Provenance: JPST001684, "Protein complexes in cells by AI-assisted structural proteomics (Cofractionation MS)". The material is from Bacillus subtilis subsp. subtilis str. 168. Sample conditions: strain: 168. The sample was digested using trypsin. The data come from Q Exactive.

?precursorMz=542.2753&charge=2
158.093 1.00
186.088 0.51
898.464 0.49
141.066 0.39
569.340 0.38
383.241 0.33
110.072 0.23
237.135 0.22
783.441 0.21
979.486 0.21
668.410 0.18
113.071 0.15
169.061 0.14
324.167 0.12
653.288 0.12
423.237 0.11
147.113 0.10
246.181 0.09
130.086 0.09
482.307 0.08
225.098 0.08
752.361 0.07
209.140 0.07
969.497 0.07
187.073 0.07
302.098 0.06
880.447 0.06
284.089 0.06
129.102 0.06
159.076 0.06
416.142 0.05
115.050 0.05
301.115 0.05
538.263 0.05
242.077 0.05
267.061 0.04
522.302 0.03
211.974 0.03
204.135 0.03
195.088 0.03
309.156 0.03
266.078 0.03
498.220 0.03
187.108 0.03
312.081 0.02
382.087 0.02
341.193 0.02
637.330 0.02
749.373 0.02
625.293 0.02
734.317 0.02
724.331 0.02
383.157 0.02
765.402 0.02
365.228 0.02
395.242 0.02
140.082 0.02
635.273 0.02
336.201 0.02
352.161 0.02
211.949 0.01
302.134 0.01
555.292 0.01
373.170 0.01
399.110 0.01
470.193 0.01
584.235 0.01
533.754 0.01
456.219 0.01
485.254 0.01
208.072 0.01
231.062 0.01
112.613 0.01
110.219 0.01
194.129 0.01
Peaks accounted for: 147.113: y1, 246.181: y2, 383.241: y3, 482.307: y4, 569.340: y5, 668.410: y6, 783.441: y7, 898.464: y8, 969.497: y9, 485.254: y9^2, 186.088: b2, 301.115: b3, 416.142: b4, 129.102: y1-H2O, 130.086: y1-NH3, 365.228: y3-H2O, 880.447: y8-H2O, 169.061: b2-NH3, 284.089: b3-NH3, 584.235: b6-H2O, 158.093: a2, 159.076: int AD-CO, 187.073: int AD, 187.108: int VS, 209.140: int VH-CO, 231.062: int DD, 237.135: int VH, 302.098: int ADD, 302.134: int DVS, 324.167: int SVH, 336.201: int VHV, 423.237: int VSVH, 110.072: immonium H
Sequence: NADDVSVHVK
ID confidence: very high
Lower-ranked matches: none in contention
Formula: C45H74N14O17
Theoretical neutral mass: 1082.5356 Da
Backbone bonds with an ion: 9 of 9
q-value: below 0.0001
Protein: Putative quinone oxidoreductase YhfP (yhfP, O07615)
Species: Bacillus subtilis
Order not fixed by the main ion series: none